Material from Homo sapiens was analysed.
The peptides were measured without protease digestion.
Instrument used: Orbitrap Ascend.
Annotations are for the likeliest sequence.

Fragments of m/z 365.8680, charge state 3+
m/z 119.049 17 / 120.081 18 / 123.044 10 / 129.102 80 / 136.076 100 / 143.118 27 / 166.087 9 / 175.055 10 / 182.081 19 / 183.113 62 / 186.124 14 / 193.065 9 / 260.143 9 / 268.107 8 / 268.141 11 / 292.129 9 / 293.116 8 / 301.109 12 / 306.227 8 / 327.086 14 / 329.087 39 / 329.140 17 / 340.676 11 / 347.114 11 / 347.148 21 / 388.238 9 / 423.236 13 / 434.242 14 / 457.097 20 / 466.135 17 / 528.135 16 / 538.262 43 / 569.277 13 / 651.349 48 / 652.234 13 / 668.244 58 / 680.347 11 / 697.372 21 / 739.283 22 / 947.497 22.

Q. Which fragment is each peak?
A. y1 +Y (182.081), y4 +MKQ (569.277), y5 +K (697.372), y7 2+ +AV (434.242), y2-H2O (292.129), y2-NH3 (293.116), y5-NH3 (680.347), y5-NH3 2+ (340.676), int KMK (388.238), immonium Y (136.076)

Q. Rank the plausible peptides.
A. EVAVKMKQY 0.99

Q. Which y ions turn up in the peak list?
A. y1, y4, y5 and y7.

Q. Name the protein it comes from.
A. DNA-dependent protein kinase catalytic subunit (PRKDC, P78527), residues 713 to 721.

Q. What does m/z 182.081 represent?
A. The peak at m/z 182.081 comes from y1, that is, the last residue (Y), charge 1+.

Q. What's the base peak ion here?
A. The ion immonium Y gives the peak at m/z 136.076; it corresponds to the immonium ion of tyrosine.